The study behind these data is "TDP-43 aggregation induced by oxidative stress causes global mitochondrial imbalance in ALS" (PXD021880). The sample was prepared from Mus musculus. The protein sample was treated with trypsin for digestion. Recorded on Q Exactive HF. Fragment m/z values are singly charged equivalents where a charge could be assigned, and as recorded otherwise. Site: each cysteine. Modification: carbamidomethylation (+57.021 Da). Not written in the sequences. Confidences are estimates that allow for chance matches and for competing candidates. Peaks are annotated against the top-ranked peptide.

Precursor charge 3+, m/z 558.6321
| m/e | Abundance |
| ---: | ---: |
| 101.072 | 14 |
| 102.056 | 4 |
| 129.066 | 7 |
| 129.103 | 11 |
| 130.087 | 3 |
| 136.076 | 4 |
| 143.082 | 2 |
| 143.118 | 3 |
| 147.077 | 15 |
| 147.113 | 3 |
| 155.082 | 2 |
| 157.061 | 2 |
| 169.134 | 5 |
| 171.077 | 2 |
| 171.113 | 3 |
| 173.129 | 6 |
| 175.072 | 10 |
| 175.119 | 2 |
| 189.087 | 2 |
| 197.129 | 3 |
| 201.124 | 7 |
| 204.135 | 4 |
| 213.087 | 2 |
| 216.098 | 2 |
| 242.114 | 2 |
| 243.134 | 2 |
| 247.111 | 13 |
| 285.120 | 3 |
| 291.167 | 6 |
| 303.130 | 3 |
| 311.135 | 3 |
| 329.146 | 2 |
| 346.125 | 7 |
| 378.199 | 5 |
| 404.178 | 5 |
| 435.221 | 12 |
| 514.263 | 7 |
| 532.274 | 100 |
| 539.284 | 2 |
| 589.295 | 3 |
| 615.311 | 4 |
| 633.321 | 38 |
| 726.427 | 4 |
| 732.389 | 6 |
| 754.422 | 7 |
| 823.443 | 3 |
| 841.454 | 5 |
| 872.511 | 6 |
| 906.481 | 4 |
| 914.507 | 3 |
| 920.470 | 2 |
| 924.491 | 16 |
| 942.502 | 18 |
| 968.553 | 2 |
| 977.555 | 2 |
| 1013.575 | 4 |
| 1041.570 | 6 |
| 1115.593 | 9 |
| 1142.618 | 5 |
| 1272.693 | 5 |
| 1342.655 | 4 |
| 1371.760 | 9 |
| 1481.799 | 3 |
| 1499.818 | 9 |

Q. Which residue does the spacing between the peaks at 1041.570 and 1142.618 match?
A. For a gap of 101.048, the match is threonine (T), with residue mass 101.048.

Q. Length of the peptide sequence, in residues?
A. Peptide length = 17 residues.

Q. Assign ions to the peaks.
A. 147.113 = y1+ +K | 204.135 = y2+ +G | 291.167 = y3+ +S | 378.199 = y4+ +S | 435.221 = y5+ +G | 532.274 = y6+ +P | 633.321 = y7+ +T | 732.389 = y8+ +V | 920.470 = y10+ +ST | 1272.693 = y13+ +RPV | 1371.760 = y14+ +V | 1499.818 = y15+ +Q | 175.072 = b2+ +SS | 303.130 = b3+ +Q | 754.422 = b7+ | 841.454 = b8+ +S | 942.502 = b9+ +T | 1041.570 = b10+ +V | 1142.618 = b11+ +T | 129.103 = y1-H2O+ | 130.087 = y1-NH3+ | 514.263 = y6-H2O+ | 615.311 = y7-H2O+ | 1481.799 = y15-H2O+ | 157.061 = b2-H2O+ | 285.120 = b3-H2O+ | 823.443 = b8-H2O+ | 924.491 = b9-H2O+ | 147.077 = a2+ | 726.427 = a7+ | 914.507 = a9+ | 1013.575 = a10+ | 155.082 = int(PG) | 169.134 = int(PV-CO) | 171.077 = int(ST-H2O) | 173.129 = int(TV-CO) | 189.087 = int(ST) | 197.129 = int(PV) | 201.124 = int(TV) | 216.098 = int(SQ) | 242.114 = int(PGS) | 329.146 = int(PGSS) | 101.072 = Imm-Q

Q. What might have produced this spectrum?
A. SSQVRPVSTVTPGSSGK 99%

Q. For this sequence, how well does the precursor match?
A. The calculated m/z is 558.6321, so the error is 0.0 ppm.

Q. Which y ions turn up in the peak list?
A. y1, y2, y3, y4, y5, y6, y7, y8, y10, y13, y14 and y15.

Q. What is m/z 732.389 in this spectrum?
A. It is y8+ at m/z 732.389: the last 8 residues (VTPGSSGK), charge 1+.